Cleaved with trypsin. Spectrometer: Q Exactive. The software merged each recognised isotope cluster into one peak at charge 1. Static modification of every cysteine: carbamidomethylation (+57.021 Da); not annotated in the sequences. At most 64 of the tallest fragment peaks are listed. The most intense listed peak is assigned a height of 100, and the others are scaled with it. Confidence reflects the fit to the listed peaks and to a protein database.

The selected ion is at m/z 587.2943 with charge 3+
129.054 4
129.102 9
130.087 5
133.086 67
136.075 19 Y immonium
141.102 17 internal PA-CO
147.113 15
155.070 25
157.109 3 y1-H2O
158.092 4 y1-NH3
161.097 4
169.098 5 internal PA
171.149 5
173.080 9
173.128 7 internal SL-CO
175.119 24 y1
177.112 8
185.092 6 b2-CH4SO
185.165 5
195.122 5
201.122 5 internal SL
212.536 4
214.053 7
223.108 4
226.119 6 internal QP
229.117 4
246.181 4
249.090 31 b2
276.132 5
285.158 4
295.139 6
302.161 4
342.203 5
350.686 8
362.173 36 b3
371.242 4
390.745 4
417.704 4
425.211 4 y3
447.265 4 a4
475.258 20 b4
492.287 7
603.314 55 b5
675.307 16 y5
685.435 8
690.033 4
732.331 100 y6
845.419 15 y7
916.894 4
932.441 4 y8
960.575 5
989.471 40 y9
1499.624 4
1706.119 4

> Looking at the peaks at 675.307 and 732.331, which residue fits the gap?
A gap of 57.024 fits glycine (G), residue mass 57.021.

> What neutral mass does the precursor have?
First m/z − 1.00728, then × 3: 1758.861 Da.

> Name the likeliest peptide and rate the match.
TM(+15.99)LLQPAGSLGSYSYR (99%)

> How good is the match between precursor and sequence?
The calculated m/z is 587.2943, so the error is 0.0 ppm.